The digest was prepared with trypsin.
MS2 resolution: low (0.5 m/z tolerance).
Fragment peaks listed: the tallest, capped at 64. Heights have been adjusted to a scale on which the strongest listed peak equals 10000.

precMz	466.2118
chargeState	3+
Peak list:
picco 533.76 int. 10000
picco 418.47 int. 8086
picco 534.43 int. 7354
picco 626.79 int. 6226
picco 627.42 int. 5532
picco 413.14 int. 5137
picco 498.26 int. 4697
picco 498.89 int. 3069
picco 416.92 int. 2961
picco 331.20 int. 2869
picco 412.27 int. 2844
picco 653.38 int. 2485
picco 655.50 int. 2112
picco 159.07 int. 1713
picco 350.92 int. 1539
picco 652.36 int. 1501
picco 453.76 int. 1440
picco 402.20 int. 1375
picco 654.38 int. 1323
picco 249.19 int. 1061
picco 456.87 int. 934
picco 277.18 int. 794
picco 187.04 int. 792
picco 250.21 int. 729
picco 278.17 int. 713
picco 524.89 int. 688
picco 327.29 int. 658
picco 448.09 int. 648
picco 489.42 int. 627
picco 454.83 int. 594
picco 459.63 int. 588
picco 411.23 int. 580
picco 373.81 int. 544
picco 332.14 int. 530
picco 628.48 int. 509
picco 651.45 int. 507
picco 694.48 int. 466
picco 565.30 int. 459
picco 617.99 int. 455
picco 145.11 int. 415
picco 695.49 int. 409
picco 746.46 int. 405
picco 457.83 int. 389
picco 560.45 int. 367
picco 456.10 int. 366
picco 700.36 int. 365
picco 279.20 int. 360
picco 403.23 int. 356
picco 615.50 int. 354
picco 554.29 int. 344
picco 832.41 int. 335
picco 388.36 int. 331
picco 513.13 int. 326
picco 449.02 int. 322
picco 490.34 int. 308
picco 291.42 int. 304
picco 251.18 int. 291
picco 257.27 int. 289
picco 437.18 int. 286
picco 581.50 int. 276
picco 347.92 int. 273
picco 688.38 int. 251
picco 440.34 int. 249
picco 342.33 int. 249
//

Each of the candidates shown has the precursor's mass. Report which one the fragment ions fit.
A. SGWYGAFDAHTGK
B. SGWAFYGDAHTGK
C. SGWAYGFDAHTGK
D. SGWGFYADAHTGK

Option: C; peptide: SGWAYGFDAHTGK.

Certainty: near certain
Interpreted peaks: 145.11 is b2, 159.07 is imm(W), 331.20 is b3, 388.36 is y7^2, 402.20 is b4, 403.23 is b4 iso1, 416.92 is y8^2, 418.47 is y11^3, 498.26 is y9^2, 513.13 is y5, 533.76 is y10^2, 565.30 is b5, 626.79 is y11^2, 655.50 is y12^2, 832.41 is y8